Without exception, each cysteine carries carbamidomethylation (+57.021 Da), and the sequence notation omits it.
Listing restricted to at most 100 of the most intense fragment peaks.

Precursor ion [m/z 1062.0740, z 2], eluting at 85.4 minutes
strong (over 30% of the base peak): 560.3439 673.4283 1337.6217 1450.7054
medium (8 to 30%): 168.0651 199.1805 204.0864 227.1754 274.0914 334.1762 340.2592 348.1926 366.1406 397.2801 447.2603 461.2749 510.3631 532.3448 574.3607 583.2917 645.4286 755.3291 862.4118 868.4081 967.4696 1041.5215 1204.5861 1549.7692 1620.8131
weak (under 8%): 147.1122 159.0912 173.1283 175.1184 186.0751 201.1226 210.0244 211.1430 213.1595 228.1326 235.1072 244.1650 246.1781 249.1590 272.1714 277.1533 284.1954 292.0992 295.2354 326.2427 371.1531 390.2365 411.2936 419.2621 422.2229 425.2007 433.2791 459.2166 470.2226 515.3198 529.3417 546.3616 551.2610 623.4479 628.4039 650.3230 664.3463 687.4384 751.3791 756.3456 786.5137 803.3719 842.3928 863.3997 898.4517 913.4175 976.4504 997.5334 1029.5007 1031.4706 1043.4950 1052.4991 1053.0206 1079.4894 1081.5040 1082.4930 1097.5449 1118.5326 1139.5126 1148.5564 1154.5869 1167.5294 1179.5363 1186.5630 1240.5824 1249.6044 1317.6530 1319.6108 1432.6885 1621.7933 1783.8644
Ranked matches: {"LLIYAVLPTGDVIGDSAKYD": "99%"}
Modifications: none; Molecular formula: C98H155N21O31; Calculated mass: 2122.1198 Da; Error: +6.4 ppm; Intensity explained: 57%; Bond coverage: 13 of 19; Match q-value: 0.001; Species: Homo sapiens; Observed mass: 2122.133 Da
Fragment matches:
y3+ 425.2007
y7+ 755.3291
y8+ 868.4081
y9+ 967.4696
y10+ 1082.4930
y11+ 1139.5126
y12+ 1240.5824
y13+ 1337.6217
y14+ 1450.7054
y15+ 1549.7692
y16+ 1620.8131
y17+ 1783.8644
b2+ 227.1754
b3+ 340.2592
b5+ 574.3607
b6+ 673.4283
b7+ 786.5137
y13-H2O+ 1319.6108
y14-H2O+ 1432.6885
a2+ 199.1805
a5+ 546.3616
a6+ 645.4286
int. LP 211.1430
int. VL 213.1595
int. YA 235.1072
int. IY-CO 249.1590
int. IY 277.1533
int. AVL 284.1954
int. YAV 334.1762
int. IYA 348.1926
int. PTGD 371.1531
int. LIY 390.2365
int. IYAV 447.2603
int. LIYA 461.2749
int. PTGDV 470.2226

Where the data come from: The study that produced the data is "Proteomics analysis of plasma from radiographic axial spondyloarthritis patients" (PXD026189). The sample derives from Homo sapiens. Sample conditions: material: depleted plasma; treatment: adalimumab; clinical group: axial spondyloarthritis, non-responder. Digestion: trypsin. Mass spectrometer: Q Exactive HF.